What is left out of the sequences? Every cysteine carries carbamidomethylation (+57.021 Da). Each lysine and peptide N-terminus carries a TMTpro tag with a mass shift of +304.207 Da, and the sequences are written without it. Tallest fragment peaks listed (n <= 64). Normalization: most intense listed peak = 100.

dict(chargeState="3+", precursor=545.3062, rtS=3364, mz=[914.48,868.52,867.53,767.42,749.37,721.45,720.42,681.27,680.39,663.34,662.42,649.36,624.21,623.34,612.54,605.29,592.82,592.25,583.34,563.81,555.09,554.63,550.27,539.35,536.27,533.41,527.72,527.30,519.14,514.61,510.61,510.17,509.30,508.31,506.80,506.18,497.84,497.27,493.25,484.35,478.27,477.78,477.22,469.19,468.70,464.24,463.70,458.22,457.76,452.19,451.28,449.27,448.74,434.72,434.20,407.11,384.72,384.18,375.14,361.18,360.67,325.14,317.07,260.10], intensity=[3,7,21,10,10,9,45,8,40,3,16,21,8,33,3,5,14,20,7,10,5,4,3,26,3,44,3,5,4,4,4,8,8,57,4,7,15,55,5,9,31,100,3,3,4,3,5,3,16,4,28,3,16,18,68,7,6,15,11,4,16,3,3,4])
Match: SSAVAFSGDGK
Confidence: near certain
Backbone bonds with an ion: 8 of 10
Annotated peaks:
451.28  y1
508.31  y2
623.34  y3
680.39  y4
767.42  y5
384.18  y5 2+
914.48  y6
457.76  y6 2+
493.25  y7 2+
550.27  b3
649.36  b4
720.42  b5
360.67  b5 2+
867.53  b6
434.20  b6 2+
477.78  b7 2+
563.81  b9 2+
592.25  b10 2+
662.42  y4-H2O
749.37  y5-H2O
448.74  y6-H2O 2+
484.35  y7-H2O 2+
497.27  b8-H2O 2+
539.35  precursor-H2O 3+
452.19  y1 isotope
509.30  y2 isotope
624.21  y3 isotope
681.27  y4 isotope
721.45  b5 isotope
868.52  b6 isotope

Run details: Sample origin: Streptomyces formicae. The sample: material: whole-cell biomass; medium: SFM agar; time: 5 days growth. Digestion of the proteins employed trypsin. Fragment spectra were generated by CID and measured on Orbitrap Eclipse. Expect fragment mass errors of up to 0.5 m/z.